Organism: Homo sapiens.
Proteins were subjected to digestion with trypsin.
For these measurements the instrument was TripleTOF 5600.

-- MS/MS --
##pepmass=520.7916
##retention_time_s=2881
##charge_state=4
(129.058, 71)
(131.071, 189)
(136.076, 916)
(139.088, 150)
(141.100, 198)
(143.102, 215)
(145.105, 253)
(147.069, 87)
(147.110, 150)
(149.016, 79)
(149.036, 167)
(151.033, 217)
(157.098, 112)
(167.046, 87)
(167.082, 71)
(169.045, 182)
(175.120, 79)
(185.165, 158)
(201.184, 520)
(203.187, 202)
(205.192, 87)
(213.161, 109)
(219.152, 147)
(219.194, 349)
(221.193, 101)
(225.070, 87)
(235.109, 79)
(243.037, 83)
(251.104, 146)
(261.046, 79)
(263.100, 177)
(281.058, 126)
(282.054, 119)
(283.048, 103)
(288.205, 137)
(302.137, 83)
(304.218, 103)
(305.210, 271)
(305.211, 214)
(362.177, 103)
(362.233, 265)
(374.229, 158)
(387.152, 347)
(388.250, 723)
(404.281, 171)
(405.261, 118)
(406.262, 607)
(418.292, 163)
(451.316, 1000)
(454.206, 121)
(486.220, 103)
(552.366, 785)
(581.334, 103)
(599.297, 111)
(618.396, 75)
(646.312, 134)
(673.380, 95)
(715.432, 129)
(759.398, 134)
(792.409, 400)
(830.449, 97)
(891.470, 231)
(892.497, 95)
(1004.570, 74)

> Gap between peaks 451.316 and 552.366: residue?
They sit 101.050 apart, and that matches threonine (T) (residue mass 101.048).

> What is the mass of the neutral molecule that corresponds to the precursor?
Subtract 1.00728 from the m/z and multiply the result by 4: 2079.137 Da.

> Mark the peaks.
| m/z | ion |
|---|---|
| 136.076 | imm. Y |
| 302.137 | internal SDV |
| 305.211 | whole tag |
| 387.152 | internal PSSD |
| 406.262 | b(1) |
| 451.316 | y(1) |
| 486.220 | internal PSSDV |
| 552.366 | y(2) |
| 715.432 | y(3) |
| 792.409 | b(5) |
| 830.449 | y(4) |
| 891.470 | b(6) |
| 1004.570 | b(7) |

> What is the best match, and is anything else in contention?
(+304.21)-TPSSDVLVFDYTK(+304.21) (high, 99%)